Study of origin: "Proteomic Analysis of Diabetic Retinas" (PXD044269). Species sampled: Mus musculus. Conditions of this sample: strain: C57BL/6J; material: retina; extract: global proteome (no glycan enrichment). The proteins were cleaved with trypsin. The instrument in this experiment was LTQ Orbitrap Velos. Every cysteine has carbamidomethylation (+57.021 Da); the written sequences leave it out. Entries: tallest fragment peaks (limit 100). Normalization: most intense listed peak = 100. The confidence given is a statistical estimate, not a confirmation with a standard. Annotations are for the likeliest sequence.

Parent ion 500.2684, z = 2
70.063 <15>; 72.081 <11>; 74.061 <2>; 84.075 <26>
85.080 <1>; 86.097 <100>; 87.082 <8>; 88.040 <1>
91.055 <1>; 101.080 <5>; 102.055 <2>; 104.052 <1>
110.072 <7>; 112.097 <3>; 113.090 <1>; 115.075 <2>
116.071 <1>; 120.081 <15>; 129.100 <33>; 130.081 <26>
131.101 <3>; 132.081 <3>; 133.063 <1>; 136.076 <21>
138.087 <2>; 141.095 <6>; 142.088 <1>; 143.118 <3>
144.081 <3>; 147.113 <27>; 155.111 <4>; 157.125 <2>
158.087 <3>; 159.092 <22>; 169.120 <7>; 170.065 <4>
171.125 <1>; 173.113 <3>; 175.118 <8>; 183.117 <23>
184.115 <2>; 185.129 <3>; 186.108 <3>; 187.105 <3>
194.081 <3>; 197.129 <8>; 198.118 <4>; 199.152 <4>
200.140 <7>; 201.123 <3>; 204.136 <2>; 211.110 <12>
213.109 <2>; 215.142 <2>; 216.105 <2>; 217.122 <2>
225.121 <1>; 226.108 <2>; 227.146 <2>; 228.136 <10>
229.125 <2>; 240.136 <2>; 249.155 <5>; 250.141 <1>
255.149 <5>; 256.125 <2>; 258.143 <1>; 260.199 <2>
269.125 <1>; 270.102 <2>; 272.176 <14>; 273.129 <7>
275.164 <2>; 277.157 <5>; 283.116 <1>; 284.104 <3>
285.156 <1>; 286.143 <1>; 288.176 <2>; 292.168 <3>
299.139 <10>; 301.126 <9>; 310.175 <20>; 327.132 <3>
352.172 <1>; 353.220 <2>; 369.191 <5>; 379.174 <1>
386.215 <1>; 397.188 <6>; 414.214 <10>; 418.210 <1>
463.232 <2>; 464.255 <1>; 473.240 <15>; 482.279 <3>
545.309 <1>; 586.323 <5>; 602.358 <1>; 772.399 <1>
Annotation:
- Imm-L/I, 86.10
- Imm-Y, 136.08
- y1, 147.11
- Imm-W, 159.09
- a2, 200.14
- b2-NH3, 211.11
- b2, 228.14
- y2-H2O, 292.17
- int. YY-CO, 299.14
- y2, 310.18
- int. YY, 327.13
- a3, 386.22
- b3-NH3, 397.19
- b3, 414.21
- int. WIY, 463.23
- y3, 473.24
- y4, 586.32
- y5, 772.40
Top hit: LNWIYYK
Posterior probability: 99%
Matched intensity: 43%; Bonds covered: 5 of 6; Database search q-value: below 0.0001; Taxon: Mus musculus; Neutral mass: 998.522 Da; Order taken from the database: L1-N2